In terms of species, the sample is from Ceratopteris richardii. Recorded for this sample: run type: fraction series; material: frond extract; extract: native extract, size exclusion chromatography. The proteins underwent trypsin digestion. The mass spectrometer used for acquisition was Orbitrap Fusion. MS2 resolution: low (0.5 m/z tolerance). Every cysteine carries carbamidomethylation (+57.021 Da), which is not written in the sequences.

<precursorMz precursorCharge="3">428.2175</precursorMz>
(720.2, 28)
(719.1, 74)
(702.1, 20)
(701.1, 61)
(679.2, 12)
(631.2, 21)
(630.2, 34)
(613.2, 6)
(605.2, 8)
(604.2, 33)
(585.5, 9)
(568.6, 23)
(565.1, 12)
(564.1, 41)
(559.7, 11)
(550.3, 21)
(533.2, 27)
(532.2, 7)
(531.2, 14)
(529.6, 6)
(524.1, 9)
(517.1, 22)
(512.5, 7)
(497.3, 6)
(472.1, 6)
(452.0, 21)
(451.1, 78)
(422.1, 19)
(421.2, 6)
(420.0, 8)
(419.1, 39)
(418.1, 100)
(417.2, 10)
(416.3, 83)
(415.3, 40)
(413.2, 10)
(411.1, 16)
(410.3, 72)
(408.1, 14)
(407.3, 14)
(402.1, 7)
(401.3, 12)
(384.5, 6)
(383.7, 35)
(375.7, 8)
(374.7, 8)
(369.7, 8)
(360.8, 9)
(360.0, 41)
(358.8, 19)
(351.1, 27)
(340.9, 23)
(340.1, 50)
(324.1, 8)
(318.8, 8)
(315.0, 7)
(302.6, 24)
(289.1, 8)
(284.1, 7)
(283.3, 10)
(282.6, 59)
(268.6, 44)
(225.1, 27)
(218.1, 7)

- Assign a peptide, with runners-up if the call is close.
  1) NHQALDSVEAAK (confidence 0.99)

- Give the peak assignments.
  218.1: y2 | 282.6: b5++ | 289.1: y3 | 302.6: y6++ | 340.1: b6++ | 360.0: y7++ | 374.7: b7-H2O++ | 383.7: b7++ | 418.1: y4 | 419.1: y4 iso1 | 422.1: precursor-H2O+++ | 451.1: b4 | 517.1: y5 | 524.1: b10-H2O++ | 533.2: b10++ | 564.1: b5 | 565.1: b5 iso1 | 568.6: b11++ | 604.2: y6 | 605.2: y6 iso1 | 679.2: b6 | 719.1: y7 | 720.2: y7 iso1